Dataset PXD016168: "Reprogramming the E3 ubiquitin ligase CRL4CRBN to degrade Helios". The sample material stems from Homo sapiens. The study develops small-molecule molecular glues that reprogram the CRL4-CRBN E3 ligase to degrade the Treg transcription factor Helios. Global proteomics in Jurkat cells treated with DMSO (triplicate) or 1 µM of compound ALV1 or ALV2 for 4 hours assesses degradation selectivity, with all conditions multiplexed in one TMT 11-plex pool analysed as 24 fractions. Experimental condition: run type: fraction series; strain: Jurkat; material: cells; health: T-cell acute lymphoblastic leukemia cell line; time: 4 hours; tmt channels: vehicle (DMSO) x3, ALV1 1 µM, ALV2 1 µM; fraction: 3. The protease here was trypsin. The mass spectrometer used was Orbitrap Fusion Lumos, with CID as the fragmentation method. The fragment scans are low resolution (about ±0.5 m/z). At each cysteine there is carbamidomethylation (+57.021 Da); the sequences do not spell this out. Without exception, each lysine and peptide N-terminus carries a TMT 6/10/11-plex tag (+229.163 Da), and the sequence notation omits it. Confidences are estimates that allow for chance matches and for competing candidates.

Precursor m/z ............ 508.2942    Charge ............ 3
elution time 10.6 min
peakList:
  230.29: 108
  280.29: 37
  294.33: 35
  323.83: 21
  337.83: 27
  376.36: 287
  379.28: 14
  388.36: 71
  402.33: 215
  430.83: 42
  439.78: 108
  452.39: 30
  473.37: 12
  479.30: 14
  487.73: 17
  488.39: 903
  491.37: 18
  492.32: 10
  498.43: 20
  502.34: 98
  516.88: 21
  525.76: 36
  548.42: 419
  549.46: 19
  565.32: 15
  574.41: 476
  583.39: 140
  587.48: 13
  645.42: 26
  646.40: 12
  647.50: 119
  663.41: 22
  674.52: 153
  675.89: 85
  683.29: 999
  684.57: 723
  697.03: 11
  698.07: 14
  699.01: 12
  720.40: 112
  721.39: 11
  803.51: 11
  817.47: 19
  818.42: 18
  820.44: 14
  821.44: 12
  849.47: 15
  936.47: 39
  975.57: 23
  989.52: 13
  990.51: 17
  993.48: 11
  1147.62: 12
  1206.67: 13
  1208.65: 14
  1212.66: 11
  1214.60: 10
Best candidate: KSEGDGDK
P(correct): 0.99
Modifications: only the fixed ones
Elemental formula: C56[13C]12H114N13[15N]3O22
Precursor error: +0.0 ppm
Explained intensity: 51%
Backbone bonds with an ion: 7 of 7
Organism: Homo sapiens
Assigned peaks: {"294.33": "b1 2+", "337.83": "b2 2+", "376.36": "y1", "402.33": "b3 2+", "430.83": "b4 2+", "488.39": "b5 2+", "502.34": "precursor-H2O 3+", "516.88": "b6 2+", "548.42": "y3", "549.46": "y3 13C", "574.41": "b7 2+", "645.42": "y4-H2O", "646.40": "y4-H2O 13C", "663.41": "y4", "674.52": "b2", "720.40": "y5", "721.39": "y5 13C", "849.47": "y6", "936.47": "y7", "975.57": "b5", "1147.62": "b7"}